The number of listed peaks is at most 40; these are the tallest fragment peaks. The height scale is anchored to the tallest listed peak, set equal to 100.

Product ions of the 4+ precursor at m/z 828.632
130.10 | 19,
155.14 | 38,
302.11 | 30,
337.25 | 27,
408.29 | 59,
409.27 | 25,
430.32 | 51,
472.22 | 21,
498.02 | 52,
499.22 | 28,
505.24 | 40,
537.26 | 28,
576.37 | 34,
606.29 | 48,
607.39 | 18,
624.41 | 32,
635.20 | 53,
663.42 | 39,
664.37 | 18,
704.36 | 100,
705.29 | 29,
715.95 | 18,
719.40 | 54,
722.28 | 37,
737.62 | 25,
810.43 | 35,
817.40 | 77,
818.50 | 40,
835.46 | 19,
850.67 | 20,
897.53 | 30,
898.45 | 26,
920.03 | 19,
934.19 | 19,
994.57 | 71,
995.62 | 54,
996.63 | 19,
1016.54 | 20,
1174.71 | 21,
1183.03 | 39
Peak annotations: no ion series assigned
Candidate sequences: no confident match
Neutral mass: 3310.499 Da

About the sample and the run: Taxonomy: Mus musculus. The mass spectrometer was Orbitrap Fusion Lumos. Fragments were measured at unit resolution, so match them within 0.5 m/z.